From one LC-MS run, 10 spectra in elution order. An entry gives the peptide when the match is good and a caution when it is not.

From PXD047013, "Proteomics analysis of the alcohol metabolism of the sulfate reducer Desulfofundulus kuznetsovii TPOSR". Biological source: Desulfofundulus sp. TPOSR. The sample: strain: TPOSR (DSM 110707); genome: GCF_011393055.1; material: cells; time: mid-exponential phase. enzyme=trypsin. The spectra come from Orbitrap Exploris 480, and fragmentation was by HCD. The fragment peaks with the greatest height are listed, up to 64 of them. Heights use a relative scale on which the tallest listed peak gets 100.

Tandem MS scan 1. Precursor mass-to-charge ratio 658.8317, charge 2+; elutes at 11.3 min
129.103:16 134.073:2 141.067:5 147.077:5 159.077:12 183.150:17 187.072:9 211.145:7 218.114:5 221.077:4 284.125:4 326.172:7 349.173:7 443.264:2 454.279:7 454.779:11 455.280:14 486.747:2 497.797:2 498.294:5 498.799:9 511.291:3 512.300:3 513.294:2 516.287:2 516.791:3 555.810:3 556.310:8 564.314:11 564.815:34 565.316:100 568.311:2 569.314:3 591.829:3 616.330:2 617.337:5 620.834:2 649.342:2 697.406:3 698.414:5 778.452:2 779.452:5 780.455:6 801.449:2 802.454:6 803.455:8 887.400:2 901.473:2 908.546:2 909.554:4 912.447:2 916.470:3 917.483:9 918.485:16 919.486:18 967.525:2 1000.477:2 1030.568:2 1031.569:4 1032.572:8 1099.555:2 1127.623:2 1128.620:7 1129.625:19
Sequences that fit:
  YHEKEAEIVAQ (0.35)
Precursor neutral mass: 1315.649 Da
Interpreted peaks: 218.114 = y2; 147.077 = y1; 1000.477 = b8; 1099.555 = b9; 887.400 = b7

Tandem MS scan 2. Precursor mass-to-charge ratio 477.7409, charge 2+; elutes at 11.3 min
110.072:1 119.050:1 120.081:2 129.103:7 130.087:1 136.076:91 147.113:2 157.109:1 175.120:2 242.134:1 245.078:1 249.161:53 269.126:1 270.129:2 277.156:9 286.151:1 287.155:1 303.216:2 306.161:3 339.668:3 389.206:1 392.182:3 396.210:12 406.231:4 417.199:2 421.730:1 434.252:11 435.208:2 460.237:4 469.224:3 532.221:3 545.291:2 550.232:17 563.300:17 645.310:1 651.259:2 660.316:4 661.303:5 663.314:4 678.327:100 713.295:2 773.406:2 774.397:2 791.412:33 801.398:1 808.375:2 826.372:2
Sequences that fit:
  YLDEMRK (0.99)
Theoretical neutral mass: 953.4641 Da
Precursor error: +3.3 ppm
Share of listed intensity explained: 85%
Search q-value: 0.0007
Precursor neutral mass: 953.467 Da
Interpreted peaks: 678.327 = y5; 136.076 = imm Y; 249.161 = a2; 791.412 = y6; 563.300 = y4; 396.210 = y6^2; 434.252 = y3; 277.156 = b2; 129.103 = y1-H2O; 661.303 = y5-NH3; 660.316 = y5-H2O; 339.668 = y5^2; 532.221 = internal-DEMR; 469.224 = parent-NH3^2; 392.182 = b3; 545.291 = y4-H2O; 147.113 = y1; 303.216 = y2; 773.406 = y6-H2O; 808.375 = b6; 245.078 = internal-DE; 130.087 = y1-NH3

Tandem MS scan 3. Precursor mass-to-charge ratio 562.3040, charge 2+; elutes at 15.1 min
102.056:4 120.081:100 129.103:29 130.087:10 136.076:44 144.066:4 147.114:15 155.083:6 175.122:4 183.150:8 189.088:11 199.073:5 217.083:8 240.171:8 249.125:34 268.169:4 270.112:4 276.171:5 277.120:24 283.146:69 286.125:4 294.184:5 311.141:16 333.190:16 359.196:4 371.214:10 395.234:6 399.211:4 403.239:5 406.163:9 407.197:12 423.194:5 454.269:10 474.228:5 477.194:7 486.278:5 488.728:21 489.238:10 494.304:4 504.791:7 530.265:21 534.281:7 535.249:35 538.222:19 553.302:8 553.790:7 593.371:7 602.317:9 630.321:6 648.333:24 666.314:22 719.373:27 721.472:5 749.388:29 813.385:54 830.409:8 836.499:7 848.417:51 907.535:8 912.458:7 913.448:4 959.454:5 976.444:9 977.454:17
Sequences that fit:
  DTADKVVTFK (0.99)
Theoretical neutral mass: 1122.5921 Da
Precursor error: +1.2 ppm
Share of listed intensity explained: 30%
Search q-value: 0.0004
Precursor neutral mass: 1122.593 Da
Interpreted peaks: 120.081 = imm F; 129.103 = y1-H2O; 147.114 = y1; 407.197 = b8-NH3^2; 189.088 = a2; 130.087 = y1-NH3; 454.269 = y8^2; 602.317 = a6; 553.302 = parent-H2O^2; 217.083 = b2; 907.535 = y8; 836.499 = y7; 553.790 = parent-NH3^2; 593.371 = y5; 504.791 = y9^2; 395.234 = y3; 630.321 = b6; 721.472 = y6; 294.184 = y2; 276.171 = y2-H2O; 199.073 = b2-H2O; 270.112 = b3-H2O; 494.304 = y4

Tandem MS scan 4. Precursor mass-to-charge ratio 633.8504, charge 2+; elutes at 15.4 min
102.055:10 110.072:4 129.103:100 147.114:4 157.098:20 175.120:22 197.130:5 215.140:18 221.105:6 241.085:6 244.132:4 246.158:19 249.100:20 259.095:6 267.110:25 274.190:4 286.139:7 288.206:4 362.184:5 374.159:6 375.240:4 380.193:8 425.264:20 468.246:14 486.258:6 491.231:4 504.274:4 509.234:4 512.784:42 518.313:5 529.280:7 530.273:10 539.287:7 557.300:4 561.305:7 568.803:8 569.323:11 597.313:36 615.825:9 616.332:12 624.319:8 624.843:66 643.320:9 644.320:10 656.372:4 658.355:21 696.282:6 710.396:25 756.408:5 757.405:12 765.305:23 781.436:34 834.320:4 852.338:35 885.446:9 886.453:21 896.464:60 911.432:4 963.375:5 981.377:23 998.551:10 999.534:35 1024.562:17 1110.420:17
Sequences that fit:
  ELKDALGDHIR (0.99)
Theoretical neutral mass: 1265.6728 Da
Precursor error: +10.6 ppm
Share of listed intensity explained: 42%
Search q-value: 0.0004
Precursor neutral mass: 1265.686 Da
Interpreted peaks: 624.843 = parent-H2O^2; 896.464 = y8; 512.784 = y9^2; 597.313 = y5; 781.436 = y7; 710.396 = y6; 175.120 = y1; 425.264 = y3; 215.140 = a2; 1024.562 = y9; 468.246 = b4-H2O; 569.323 = y10^2; 102.055 = a1; 539.287 = b5-H2O; 286.139 = internal-LGD; 486.258 = b4; 504.274 = y9-NH3^2; 244.132 = internal-KD; 557.300 = b5; 110.072 = imm H; 288.206 = y2

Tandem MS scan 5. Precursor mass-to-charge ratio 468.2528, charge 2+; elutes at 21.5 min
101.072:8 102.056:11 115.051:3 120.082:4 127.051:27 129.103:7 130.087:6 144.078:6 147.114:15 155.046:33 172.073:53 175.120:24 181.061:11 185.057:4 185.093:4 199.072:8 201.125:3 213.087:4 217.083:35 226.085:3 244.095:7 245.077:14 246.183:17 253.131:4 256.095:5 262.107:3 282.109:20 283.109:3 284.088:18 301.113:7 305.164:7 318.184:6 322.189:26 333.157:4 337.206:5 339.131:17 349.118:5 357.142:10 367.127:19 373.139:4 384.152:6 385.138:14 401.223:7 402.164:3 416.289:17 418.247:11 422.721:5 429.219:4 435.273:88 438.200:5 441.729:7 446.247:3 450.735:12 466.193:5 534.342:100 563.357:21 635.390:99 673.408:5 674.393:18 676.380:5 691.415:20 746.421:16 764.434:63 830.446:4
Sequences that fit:
  GNETVLFR (0.99)
Theoretical neutral mass: 934.4872 Da
Precursor error: +4.1 ppm
Share of listed intensity explained: 60%
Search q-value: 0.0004
Precursor neutral mass: 934.491 Da
Interpreted peaks: 534.342 = y4; 635.390 = y5; 435.273 = y3; 764.434 = y6; 172.073 = b2; 155.046 = b2-NH3; 322.189 = y2; 175.120 = y1; 284.088 = b3-NH3; 746.421 = y6-H2O; 385.138 = b4-NH3; 418.247 = y3-NH3; 102.056 = imm E; 301.113 = b3; 305.164 = y2-NH3; 244.095 = internal-NE; 384.152 = b4-H2O; 144.078 = a2; 120.082 = imm F; 402.164 = b4; 201.125 = internal-TV; 226.085 = internal-NE-H2O

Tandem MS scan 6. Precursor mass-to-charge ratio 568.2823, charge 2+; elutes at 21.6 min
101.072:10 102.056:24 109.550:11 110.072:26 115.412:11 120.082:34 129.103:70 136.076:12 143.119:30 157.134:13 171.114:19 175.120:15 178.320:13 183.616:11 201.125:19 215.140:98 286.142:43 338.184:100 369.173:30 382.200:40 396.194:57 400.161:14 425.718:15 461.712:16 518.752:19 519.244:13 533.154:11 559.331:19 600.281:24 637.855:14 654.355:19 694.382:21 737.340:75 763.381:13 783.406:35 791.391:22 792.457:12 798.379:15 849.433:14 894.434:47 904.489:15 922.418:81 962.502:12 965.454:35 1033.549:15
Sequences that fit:
  VADIHFDYR (0.99)
Theoretical neutral mass: 1134.5458 Da
Precursor error: +3.7 ppm
Share of listed intensity explained: 40%
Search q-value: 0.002
Precursor neutral mass: 1134.550 Da
Interpreted peaks: 338.184 = y2; 737.340 = y5; 286.142 = b3; 965.454 = y7; 120.082 = imm F; 143.119 = a2; 369.173 = y5^2; 110.072 = imm H; 600.281 = y4; 518.752 = y8^2; 171.114 = b2; 175.120 = y1; 425.718 = y6^2; 798.379 = b7; 400.161 = internal-HFD; 136.076 = imm Y

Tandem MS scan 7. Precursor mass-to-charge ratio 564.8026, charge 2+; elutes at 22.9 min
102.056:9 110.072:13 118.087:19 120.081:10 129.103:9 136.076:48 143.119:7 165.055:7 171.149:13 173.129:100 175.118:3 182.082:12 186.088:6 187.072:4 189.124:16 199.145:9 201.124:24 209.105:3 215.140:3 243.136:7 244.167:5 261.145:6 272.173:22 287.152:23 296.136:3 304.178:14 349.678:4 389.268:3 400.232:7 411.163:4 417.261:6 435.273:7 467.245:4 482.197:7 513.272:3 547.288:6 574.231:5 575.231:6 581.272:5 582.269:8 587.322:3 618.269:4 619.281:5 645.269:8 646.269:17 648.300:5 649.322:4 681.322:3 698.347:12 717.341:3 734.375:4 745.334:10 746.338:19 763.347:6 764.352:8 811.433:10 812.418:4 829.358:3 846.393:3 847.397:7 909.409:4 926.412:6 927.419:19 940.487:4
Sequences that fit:
  VVEGQGQLEAV (0.85)
Theoretical neutral mass: 1127.5823 Da
Precursor error: +7.4 ppm
Share of listed intensity explained: 16%
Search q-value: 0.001
Precursor neutral mass: 1127.591 Da
Interpreted peaks: 118.087 = y1; 189.124 = y2; 171.149 = a2; 698.347 = b7; 811.433 = b8; 199.145 = b2; 102.056 = imm E; 940.487 = b9; 513.272 = b5; 681.322 = b7-NH3

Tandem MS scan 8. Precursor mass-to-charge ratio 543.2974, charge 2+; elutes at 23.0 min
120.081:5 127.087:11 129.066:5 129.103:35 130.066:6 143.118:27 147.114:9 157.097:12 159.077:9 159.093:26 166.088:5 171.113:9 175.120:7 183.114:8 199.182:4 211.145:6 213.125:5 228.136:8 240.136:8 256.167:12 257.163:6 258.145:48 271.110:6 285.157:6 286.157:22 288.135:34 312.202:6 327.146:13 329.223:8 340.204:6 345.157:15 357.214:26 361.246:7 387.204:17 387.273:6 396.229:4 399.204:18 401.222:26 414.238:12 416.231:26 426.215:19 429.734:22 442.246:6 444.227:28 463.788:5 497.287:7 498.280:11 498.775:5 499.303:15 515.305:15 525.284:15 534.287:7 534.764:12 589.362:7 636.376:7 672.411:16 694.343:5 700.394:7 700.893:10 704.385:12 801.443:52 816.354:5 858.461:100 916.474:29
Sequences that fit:
  AGVGPDDLTIK (0.99)
Theoretical neutral mass: 1084.5764 Da
Precursor error: +3.5 ppm
Share of listed intensity explained: 32%
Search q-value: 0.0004
Precursor neutral mass: 1084.580 Da
Interpreted peaks: 858.461 = y8; 801.443 = y7; 129.103 = y1-H2O; 401.222 = y7^2; 429.734 = y8^2; 704.385 = y6; 147.114 = y1; 228.136 = b3; 361.246 = y3; 589.362 = y5; 285.157 = b4; 257.163 = a4; 129.066 = b2; 498.775 = y10-H2O^2

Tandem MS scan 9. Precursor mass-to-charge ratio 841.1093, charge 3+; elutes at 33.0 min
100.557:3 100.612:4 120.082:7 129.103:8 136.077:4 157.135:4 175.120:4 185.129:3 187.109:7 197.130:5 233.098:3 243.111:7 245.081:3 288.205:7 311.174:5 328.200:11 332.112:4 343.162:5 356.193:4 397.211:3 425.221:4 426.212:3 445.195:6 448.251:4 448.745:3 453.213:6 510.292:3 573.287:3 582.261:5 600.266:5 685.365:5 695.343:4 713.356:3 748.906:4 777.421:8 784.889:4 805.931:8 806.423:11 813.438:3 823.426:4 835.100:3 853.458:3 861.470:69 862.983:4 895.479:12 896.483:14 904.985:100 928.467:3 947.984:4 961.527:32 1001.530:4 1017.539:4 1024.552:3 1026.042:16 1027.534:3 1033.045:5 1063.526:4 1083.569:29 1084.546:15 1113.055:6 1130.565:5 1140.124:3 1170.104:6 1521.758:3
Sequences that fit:
  GAGGLDEISPAGPAVVAEVREEEIR (0.90)
Theoretical neutral mass: 2520.2820 Da
Precursor error: +9.5 ppm
Share of listed intensity explained: 64%
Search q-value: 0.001
Precursor neutral mass: 2520.306 Da
Interpreted peaks: 904.985 = y17^2; 861.470 = y16^2; 961.527 = y18^2; 1083.569 = y20^2; 1026.042 = y19^2; 896.483 = y17-NH3^2; 328.200 = a5; 777.421 = y14^2; 288.205 = y2; 243.111 = b4; 453.213 = b6-H2O; 445.195 = internal-DEIS; 600.266 = b7; 343.162 = internal-GGLD; 582.261 = b7-H2O; 356.193 = b5; 1017.539 = y19-NH3^2; 695.343 = b8-H2O; 748.906 = y13^2; 175.120 = y1; 713.356 = b8; 813.438 = y6-H2O; 835.100 = parent-H2O^3; 245.081 = internal-DE

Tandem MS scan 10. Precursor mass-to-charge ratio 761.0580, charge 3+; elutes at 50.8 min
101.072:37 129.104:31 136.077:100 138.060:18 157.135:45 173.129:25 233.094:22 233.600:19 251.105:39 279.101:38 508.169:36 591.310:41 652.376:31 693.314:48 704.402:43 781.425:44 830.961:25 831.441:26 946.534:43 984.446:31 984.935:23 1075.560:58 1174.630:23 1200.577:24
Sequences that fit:
  YDNDLVMQKVEEILNSATAK (0.90)
Theoretical neutral mass: 2280.1308 Da
Precursor error: +9.4 ppm
Share of listed intensity explained: 64%
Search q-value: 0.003
Precursor neutral mass: 2280.152 Da
Interpreted peaks: 136.077 = imm Y; 1075.560 = y10; 781.425 = y14^2; 946.534 = y9; 704.402 = y7; 591.310 = y6; 251.105 = a2; 279.101 = b2; 101.072 = imm Q; 508.169 = b4; 129.104 = y1-H2O; 830.961 = y15^2; 1174.630 = y11